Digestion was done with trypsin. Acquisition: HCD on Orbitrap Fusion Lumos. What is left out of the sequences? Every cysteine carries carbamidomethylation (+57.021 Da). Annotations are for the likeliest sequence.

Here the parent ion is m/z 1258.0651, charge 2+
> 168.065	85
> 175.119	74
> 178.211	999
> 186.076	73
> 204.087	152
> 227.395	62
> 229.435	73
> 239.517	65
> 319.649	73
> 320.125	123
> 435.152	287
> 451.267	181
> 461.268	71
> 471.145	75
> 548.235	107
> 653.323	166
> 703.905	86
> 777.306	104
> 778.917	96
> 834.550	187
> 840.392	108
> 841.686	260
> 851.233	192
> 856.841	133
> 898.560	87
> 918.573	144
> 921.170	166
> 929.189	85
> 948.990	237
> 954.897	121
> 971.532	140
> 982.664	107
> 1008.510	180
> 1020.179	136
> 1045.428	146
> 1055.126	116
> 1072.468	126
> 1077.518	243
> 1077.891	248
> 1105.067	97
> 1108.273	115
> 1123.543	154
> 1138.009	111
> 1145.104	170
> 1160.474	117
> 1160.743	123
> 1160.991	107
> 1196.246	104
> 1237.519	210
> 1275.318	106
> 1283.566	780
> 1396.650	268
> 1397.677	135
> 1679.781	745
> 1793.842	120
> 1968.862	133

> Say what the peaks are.
- y(1) +R, 175.119
- y(3) +LY, 451.267
- y(5) +SD, 653.323
- y(8) +QNL, 1008.510
- y(9) +D, 1123.543
- y(10) +C, 1283.566
- y(11) +I, 1396.650
- y(13) +PW, 1679.781
- y(13)²⁺, 840.392
- y(14) +N, 1793.842
- b(3) +DGF, 320.125
- b(4) +D, 435.152
- b(5) +I, 548.235

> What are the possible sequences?
1. DGFDISSNPWICDQNLSDLYR | 99%